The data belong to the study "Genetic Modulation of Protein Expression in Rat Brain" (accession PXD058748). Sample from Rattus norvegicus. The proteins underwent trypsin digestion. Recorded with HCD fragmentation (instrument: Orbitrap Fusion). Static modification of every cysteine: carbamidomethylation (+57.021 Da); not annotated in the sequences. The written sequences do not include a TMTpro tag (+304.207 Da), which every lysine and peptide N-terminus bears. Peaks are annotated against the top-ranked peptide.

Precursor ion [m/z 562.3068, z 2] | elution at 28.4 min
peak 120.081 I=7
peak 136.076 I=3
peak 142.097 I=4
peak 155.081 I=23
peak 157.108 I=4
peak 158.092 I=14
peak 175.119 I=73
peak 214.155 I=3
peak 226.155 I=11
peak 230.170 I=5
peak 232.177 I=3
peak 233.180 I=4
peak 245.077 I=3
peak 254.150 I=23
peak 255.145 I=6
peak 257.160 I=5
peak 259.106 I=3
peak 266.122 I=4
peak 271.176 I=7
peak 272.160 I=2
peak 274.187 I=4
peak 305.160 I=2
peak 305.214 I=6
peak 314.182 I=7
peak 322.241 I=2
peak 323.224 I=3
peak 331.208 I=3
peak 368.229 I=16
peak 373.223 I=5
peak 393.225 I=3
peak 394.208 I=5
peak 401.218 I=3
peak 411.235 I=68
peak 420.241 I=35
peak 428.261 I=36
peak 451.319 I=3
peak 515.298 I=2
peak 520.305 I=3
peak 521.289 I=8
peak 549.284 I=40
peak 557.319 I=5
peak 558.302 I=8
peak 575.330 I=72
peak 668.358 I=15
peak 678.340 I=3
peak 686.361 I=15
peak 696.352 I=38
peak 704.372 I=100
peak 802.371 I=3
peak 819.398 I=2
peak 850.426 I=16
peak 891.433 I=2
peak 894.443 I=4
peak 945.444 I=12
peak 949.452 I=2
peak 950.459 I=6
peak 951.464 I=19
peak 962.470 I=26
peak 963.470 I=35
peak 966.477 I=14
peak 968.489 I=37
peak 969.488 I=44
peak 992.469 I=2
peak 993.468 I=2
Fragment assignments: 175.119 = y1; 274.187 = y2; 331.208 = y3; 428.261 = y4; 575.330 = y5; 704.372 = y6; 420.241 = b1; 549.284 = b2; 696.352 = b3; 850.426 = b5; 157.108 = y1-H2O; 158.092 = y1-NH3; 257.160 = y2-NH3; 314.182 = y3-NH3; 411.235 = y4-NH3; 558.302 = y5-NH3; 686.361 = y6-H2O; 678.340 = b3-H2O; 521.289 = a2; 668.358 = a3; 155.081 = int. PG; 254.150 = int. PGV; 401.218 = int. FPGV; 120.081 = imm(F); 305.214 = tag ion
Call: DEFPGVR
P(correct): 99%
Other possibilities: n/a
Elemental formula: C44[13C]7H79N11[15N]2O15; Monoisotopic mass: 1122.5994 Da; Precursor error: -0.3 ppm; Matched intensity: 66%; Backbone bonds with an ion: 6 of 6; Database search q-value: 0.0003; Measured neutral mass: 1122.599 Da; Order not shown by the fragments: none